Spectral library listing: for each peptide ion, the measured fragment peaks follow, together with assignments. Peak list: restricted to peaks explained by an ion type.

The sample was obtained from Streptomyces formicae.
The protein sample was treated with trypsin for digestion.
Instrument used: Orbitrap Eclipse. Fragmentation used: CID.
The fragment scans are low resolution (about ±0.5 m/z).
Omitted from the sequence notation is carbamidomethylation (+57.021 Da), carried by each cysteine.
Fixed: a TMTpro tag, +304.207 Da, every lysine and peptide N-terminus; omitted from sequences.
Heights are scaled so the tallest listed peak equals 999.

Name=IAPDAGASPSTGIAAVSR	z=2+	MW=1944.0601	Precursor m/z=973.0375
390.31 93 a1
418.29 373 b1
461.36 26 a2
489.37 443 b2
490.25 24 b2 13C
503.38 37 y5
701.41 488 b4
702.48 37 b4 13C
772.46 54 b5
774.35 19 y8
829.48 38 b6
861.58 28 y9
900.48 132 b7
940.59 16 y10-H2O
958.51 204 y10
964.01 24 parent-H2O^2
987.50 106 b8
1045.55 146 y11
1046.48 26 y11 13C
1173.62 158 y13
1174.47 31 y13 13C
1226.56 24 y14-H2O
1244.60 868 y14
1245.57 104 y14 13C
1329.72 22 b12
1359.64 30 y15
1438.67 48 y16-H2O
1442.74 52 b13
1456.69 999 y16
1509.69 17 y17-H2O
1510.70 18 y17-NH3
1513.74 23 b14
1527.76 782 y17
1528.72 175 y17 13C
1683.83 41 b16
1770.85 52 b17
//
Confidence: 99%

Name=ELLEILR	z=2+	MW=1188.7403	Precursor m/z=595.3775
175.09 114 y1
271.15 144 y2-NH3
401.29 565 y3
434.20 285 b1
586.49 818 parent-H2O^2
643.40 80 y5
660.41 152 b3
756.55 349 y6
757.51 181 y6 13C
789.47 999 b4
902.50 504 b5
903.39 83 b5 13C
1015.63 557 b6
//
Confidence: 99%